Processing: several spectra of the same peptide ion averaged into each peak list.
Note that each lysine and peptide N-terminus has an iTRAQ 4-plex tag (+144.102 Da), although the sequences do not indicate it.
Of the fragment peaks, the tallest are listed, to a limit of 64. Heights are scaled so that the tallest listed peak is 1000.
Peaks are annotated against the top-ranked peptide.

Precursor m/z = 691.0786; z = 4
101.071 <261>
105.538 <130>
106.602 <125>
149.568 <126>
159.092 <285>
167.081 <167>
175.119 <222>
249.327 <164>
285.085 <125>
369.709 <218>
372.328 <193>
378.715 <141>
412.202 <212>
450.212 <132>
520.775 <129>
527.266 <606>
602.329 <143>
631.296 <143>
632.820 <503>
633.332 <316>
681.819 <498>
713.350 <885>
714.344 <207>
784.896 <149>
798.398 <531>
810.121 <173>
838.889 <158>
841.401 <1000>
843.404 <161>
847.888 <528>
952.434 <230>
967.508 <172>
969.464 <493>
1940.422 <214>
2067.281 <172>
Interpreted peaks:
| m/z | ion |
|---|---|
| 175.12 | y_1 +R |
| 527.27 | y_4 +TNH |
| 713.35 | y_5 +W |
| 841.40 | y_6 +Q |
| 969.46 | y_7 +Q |
| 378.72 | b_5^2+ |
| 412.20 | y_6-18^2+ |
| 952.43 | y_7-17 |
| 369.71 | b_5-18^2+ |
| 681.82 | b_10-18^2+ |
| 798.40 | b_13-98^2+ |
| 101.07 | immonium Q |
| 159.09 | immonium W |
| 714.34 | y_5 M+1 |
Ranked matches:
1) RRPSDENSIT(ph)PSEVQQWTNHR (0.40)
2) RRPSDENSITPS(ph)EVQQWTNHR (0.35)
3) RRPSDENS(ph)ITPSEVQQWTNHR (0.05)
4) other (0.20)
Taxon: Mus musculus

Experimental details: Sample source (organism): Mus musculus. The peptide ions were fragmented by HCD.